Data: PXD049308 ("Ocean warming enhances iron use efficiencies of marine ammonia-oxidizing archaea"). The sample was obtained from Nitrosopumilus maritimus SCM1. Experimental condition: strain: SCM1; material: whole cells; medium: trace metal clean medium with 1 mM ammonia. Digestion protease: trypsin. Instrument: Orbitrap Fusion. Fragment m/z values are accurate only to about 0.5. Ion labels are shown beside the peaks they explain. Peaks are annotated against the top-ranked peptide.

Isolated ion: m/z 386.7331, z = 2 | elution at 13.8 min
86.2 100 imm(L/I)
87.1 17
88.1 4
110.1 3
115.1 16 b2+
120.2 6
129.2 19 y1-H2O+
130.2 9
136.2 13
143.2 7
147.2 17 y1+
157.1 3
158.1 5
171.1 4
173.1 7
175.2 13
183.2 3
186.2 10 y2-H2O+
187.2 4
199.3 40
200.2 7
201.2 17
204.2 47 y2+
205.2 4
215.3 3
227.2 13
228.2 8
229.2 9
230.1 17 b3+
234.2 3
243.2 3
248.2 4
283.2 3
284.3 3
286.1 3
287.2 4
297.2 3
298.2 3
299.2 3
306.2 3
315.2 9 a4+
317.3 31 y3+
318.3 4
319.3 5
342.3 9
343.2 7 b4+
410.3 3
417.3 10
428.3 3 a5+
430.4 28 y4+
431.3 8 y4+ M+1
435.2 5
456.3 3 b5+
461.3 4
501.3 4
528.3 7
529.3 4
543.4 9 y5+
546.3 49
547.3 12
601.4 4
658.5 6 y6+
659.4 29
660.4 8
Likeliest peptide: GGDILIGK [0.99]
PTMs: none
Chemical formula: C34H61N9O11
Calculated monoisotopic mass: 771.4491 Da
Bond coverage: 6 of 7
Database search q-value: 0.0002
Source protein: DNA-directed RNA polymerase subunit beta (Nmar_0347, A9A459)
Location: 801-808
Measured neutral mass: 771.452 Da
Order taken from the database: none